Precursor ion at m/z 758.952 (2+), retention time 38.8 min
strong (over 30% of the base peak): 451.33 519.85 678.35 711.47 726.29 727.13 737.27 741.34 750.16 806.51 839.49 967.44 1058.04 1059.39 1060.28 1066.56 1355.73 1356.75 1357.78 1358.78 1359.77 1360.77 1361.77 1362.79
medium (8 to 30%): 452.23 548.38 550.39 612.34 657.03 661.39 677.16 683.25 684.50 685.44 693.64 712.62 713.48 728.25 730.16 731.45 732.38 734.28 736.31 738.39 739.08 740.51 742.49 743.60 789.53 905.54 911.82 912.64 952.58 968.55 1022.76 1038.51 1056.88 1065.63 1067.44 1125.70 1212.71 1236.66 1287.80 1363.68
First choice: [TMTpro]-SGYVQQVK[TMTpro] (very strong)
PTMs: a TMTpro tag on the N-terminus and a TMTpro tag on K8
Formula: C56[13C]14H115N13[15N]4O19
Backbone bonds with an ion: 6 of 7
Species: Homo sapiens
Observed mass: 1515.889 Da
Peptide ends: one end was not made by the enzyme
Residues the ladder does not order: G2-Y3
Fragment assignments: 451.33 (y(1)); 452.23 (y(1) isotope); 550.39 (y(2)); 612.34 (b(3)); 661.39 (y(3)-NH3); 678.35 (y(3)); 711.47 (b(4)); 712.62 (b(4) isotope); 750.16 (prec-H2O 2+); 789.53 (y(4)-NH3); 806.51 (y(4)); 839.49 (b(5)); 905.54 (y(5)); 967.44 (b(6)); 968.55 (b(6) isotope); 1066.56 (b(7)); 1067.44 (b(7) isotope); 1125.70 (y(7))

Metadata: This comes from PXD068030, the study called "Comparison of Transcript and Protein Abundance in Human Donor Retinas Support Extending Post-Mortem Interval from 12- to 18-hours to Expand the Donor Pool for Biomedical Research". The biological material was derived from Homo sapiens. The sample: material: retina (macular punch inferior to fovea); mixed in multiplex: post-mortem interval 12 h and 18 h, 7 donors; fraction: high pH fraction 25% acetonitrile. For digestion, trypsin was used. Spectra from Orbitrap Eclipse, fragmentation method CID. Low-resolution MS/MS; allow 0.5 m/z on fragment masses.